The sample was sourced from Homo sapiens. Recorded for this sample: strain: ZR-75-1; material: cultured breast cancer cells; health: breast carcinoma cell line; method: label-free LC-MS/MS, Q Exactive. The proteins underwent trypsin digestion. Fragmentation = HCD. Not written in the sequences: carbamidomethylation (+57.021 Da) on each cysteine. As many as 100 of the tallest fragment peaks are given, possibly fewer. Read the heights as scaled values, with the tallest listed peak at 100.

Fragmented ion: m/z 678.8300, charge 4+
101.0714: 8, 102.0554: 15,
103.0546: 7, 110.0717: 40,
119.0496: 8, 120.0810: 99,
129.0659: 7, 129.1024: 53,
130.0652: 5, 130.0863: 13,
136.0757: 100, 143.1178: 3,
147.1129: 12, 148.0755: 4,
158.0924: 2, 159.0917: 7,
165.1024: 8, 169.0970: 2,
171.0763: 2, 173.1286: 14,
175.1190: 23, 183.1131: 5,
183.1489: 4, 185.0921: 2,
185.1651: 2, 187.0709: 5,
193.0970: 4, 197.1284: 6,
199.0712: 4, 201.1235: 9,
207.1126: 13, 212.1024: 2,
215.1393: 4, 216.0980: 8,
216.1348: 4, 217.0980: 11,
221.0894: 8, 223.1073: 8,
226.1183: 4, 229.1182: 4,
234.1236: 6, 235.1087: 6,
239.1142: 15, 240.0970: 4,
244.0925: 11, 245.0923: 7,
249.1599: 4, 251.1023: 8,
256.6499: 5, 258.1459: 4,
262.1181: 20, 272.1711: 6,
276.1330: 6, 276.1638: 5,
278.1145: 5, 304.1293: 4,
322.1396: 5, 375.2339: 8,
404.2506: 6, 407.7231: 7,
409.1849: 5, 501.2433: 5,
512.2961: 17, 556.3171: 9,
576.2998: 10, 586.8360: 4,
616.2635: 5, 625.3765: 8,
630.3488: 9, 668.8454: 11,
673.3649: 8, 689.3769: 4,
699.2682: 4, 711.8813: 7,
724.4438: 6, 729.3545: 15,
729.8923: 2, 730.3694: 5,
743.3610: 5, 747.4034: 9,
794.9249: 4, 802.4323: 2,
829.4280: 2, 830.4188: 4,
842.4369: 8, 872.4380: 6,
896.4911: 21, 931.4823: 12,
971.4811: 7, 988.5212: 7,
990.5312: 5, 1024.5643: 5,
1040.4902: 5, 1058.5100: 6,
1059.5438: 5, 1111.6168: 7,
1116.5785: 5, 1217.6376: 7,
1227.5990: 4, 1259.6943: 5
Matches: {"FNFQQTN[+0.9840]EDELSFSKGDVIHVTR": "30%", "FNFQQTNEDELSFSKGDVIHVTR selected as M+1": "30%", "FNFQQ[+0.9840]TNEDELSFSKGDVIHVTR": "20%", "FNFQ[+0.9840]QTNEDELSFSKGDVIHVTR": "20%"}
Protein: Rho guanine nucleotide exchange factor 7 (ARHGEF7, Q14155); Protein positions: 193-215; Organism: Homo sapiens
Fragment assignments under the best match: y1 = 175.1190, y2 = 276.1638, y3 = 375.2339, y4 = 512.2961, y4²⁺ = 256.6499, y5 = 625.3765, y6 = 724.4438, y8 = 896.4911, y10 = 1111.6168, y10²⁺ = 556.3171, y12²⁺ = 673.3649, b2 = 262.1181, b3 = 409.1849, y1-NH3 = 158.0924, b2-NH3 = 245.0923, a2 = 234.1236, internal SFS-H2O = 304.1293, internal SFS = 322.1396, imm(Q) = 101.0714, imm(E) = 102.0554, imm(H) = 110.0717, imm(F) = 120.0810